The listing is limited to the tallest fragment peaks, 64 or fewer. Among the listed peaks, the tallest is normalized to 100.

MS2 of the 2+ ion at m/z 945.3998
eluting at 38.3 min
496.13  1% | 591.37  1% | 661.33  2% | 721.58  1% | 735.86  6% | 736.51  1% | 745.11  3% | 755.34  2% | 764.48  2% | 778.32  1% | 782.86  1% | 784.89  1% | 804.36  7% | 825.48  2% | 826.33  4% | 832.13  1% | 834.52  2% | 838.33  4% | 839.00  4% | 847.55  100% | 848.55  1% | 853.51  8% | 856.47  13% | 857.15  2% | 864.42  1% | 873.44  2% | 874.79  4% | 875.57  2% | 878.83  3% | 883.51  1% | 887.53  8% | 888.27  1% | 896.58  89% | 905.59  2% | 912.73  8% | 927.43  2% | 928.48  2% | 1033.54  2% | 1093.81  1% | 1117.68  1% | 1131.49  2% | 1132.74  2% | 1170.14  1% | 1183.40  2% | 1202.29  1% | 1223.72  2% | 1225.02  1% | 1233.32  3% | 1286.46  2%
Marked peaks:
mz,ion
853.51,y13²⁺
1033.54,y8-H3PO4
735.86,y12-H3PO4²⁺
804.36,y13-H3PO4²⁺
661.33,b7-H3PO4
896.58,precursor-H3PO4²⁺
Best match: ALHGAQT[+79.9663]S[+79.9663]DEERFLR
How sure: fairly high, 90%
PTMs: phosphorylation on T7 and phosphorylation on S8; Share of listed intensity explained: 36%; Cleavages seen: 1 of 14; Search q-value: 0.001; Protein's organism: Mus musculus; Precursor neutral mass: 1888.785 Da; Residues the ladder does not order: A1-L2, H3-R15

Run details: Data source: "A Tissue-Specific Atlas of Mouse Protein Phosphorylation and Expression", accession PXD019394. Sample from Mus musculus. Experimental condition: run type: fraction series; material: testis; extract: phosphopeptides, SCX-IMAC enrichment; fraction: 10. Proteins were proteolysed with trypsin. Acquired on LTQ Orbitrap with CID. Fragments were measured at unit resolution, so match them within 0.5 m/z.